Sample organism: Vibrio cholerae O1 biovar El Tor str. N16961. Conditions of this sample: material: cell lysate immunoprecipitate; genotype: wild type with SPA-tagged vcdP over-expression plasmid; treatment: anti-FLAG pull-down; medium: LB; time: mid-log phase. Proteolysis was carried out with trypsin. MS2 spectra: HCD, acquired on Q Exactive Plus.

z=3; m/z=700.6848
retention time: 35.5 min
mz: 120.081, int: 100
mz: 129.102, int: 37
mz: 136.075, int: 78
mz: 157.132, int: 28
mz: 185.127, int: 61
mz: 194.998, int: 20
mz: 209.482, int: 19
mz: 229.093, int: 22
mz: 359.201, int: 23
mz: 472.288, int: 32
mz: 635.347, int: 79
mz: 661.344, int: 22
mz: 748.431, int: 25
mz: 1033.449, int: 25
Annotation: {"y3 +SPR": 359.201, "y4 +L": 472.288, "y5 +Y": 635.347, "y6 +L": 748.431, "b2 +LA": 185.127, "b9": 1033.449, "a2": 157.132, "imm(F)": 120.081, "imm(Y)": 136.075}
Sequence: LAEEFRDGDFATLYLSPR
Conf.: fairly confident
Modifications: none; Monoisotopic mass: 2099.0324 Da; Precursor mass error: +0.1 ppm; Explained intensity: 79%; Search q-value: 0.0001; Protein match: Phosphatidylserine decarboxylase proenzyme (psd, Q9KV19); Position in protein: 123-140; Species: Vibrio cholerae; Measured neutral mass: 2099.033 Da